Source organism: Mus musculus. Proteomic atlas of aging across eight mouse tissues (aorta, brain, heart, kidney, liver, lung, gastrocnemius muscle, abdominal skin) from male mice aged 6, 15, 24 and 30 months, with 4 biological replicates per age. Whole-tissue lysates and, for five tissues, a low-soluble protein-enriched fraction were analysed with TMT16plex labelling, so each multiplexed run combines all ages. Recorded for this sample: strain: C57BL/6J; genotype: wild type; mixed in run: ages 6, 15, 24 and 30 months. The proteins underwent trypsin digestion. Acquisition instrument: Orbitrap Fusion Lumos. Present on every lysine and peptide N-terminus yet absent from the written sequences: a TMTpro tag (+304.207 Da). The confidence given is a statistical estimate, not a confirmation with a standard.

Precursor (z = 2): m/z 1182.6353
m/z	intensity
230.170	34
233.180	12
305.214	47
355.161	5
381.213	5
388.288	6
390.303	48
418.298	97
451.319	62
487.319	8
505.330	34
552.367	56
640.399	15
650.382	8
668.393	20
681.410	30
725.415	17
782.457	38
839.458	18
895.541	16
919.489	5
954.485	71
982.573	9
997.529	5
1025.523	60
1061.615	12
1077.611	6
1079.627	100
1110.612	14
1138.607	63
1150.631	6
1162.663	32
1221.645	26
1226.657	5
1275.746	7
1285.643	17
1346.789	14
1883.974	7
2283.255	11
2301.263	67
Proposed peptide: ISYGNDALM(ox)PSLTETK
Probability: 0.99
Modified residues: oxidation on M9
Molecular formula: C91[13C]14H172N20[15N]4O34S
Monoisotopic mass: 2363.2540 Da
Precursor error: +0.9 ppm
Protein: Amyloid-beta precursor protein (App, P12023)
Organism: Mus musculus
Precursor neutral mass: 2363.256 Da
Annotation:
mz,ion
305.214,intact tag
390.303,a1
418.298,b1
451.319,y1
487.319,b2-H2O
505.330,b2
552.367,y2
640.399,a3
650.382,b3-H2O
668.393,b3
681.410,y3
725.415,b4
782.457,y4
839.458,b5
895.541,y5
954.485,b6
982.573,y6
997.529,a7
1025.523,b7
1061.615,y7-H2O
1079.627,y7
1110.612,a8
1138.607,b8
1150.631,p-CH4SO(2+)
1162.663,y8-CH4SO
1221.645,b9-CH4SO
1226.657,y8
1275.746,y9-CH4SO
1285.643,b9
1346.789,y10-CH4SO